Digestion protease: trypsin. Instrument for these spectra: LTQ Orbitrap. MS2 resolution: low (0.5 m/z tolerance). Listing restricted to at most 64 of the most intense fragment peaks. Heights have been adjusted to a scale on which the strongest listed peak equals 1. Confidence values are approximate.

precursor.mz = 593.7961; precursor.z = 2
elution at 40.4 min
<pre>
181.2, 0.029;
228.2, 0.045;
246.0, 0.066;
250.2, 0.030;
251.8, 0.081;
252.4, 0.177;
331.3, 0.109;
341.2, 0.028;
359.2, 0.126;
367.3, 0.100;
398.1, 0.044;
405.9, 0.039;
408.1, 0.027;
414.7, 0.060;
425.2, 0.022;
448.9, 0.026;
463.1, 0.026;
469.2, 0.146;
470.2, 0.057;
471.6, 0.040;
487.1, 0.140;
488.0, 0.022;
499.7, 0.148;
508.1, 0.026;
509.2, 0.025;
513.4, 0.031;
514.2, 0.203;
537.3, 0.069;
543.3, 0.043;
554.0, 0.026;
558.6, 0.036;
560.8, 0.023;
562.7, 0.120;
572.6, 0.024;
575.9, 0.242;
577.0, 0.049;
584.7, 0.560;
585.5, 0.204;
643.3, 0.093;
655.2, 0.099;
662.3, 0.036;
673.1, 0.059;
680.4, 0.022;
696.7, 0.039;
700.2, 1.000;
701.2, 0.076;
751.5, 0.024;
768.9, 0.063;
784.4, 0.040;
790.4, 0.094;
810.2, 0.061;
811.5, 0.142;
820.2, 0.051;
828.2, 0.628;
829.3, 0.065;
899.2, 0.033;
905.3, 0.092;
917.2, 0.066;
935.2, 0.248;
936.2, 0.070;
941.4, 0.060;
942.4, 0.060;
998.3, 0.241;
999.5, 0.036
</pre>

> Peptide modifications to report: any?
Yes. Mods: a heavy SILAC label on R11.

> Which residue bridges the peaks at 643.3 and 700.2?
They sit 56.9 apart, and that matches glycine (G) (residue mass 57.0).

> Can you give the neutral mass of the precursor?
Subtract 1.00728 from the m/z and multiply the result by 2: 1185.578 Da.

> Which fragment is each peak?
[(181.2, "y1 +R(+6)"), (251.8, "y2 +A"), (367.3, "y3 +D"), (514.2, "y4 +F"), (643.3, "y5 +E"), (700.2, "y6 +G"), (828.2, "y7 +Q"), (941.4, "y8 +L"), (998.3, "y9 +G"), (499.7, "y9^2"), (246.0, "b3 +TSG"), (359.2, "b4 +L"), (487.1, "b5 +Q"), (673.1, "b7 +GE"), (820.2, "b8 +F"), (935.2, "b9 +D"), (810.2, "y7-H2O"), (341.2, "b4-H2O"), (469.2, "b5-H2O"), (655.2, "b7-H2O"), (917.2, "b9-H2O"), (331.3, "a4"), (584.7, "parent-H2O^2"), (488.0, "b5 isotope"), (701.2, "y6 isotope"), (829.3, "y7 isotope"), (936.2, "b9 isotope"), (999.5, "y9 isotope")]

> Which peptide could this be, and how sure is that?
TSGLQGEFDAR(+6)
Match probability: 99%